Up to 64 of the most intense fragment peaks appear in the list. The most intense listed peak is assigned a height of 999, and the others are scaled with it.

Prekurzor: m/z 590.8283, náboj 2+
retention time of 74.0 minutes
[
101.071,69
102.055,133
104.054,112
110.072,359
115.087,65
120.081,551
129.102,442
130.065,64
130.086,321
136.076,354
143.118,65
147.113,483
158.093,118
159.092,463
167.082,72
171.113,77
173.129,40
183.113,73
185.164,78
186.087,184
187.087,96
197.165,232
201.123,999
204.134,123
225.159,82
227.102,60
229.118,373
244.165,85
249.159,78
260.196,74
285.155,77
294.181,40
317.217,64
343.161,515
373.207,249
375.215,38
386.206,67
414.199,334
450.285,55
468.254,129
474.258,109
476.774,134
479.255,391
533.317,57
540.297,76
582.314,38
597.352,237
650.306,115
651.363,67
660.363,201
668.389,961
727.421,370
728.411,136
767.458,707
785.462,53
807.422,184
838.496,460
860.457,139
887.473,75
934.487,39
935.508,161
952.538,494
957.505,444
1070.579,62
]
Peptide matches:
- DLNAVAFRFK, very high
Modifications: none
Elemental formula: C55H85N15O14
Calculated mass: 1179.6400 Da
Mass error: +1.7 ppm
Explained intensity: 61%
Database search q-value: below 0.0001
Protein match: Insulin-degrading enzyme (Ide, Q9JHR7)
Protein positions: 416-425
Precursor neutral mass: 1179.642 Da
Order taken from the database: none
Assigned peaks: a2 201.123; y5 668.389; y6 767.458; imm(F) 120.081; b3 343.161; y8 952.538; y1 147.113; y7 838.496; y1-18 129.102; b2 229.118; b4 414.199; y1-17 130.086; y4 597.352; int(NA) 186.087; y8-17 935.508; y8(2+) 476.774; y8-17(2+) 468.254; int(NA-28) 158.093; int(NAV) 285.155; int(AV) 171.113; b8 887.473; y5-17 651.363; a4 386.206; int(AV-28) 143.118; y9(2+) 533.317; y3 450.285; y2 294.181; precursor-17(2+) 582.314; int(AFR) 375.215

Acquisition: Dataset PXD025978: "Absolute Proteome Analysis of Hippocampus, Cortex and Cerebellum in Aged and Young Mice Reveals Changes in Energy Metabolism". Species of origin: Mus musculus. Sample conditions: strain: C57BL/10J; extract: SDS lysate, MED FASP LysC and trypsin digest. The proteins were cleaved with trypsin. Which instrument and fragmentation? Q Exactive HF and HCD.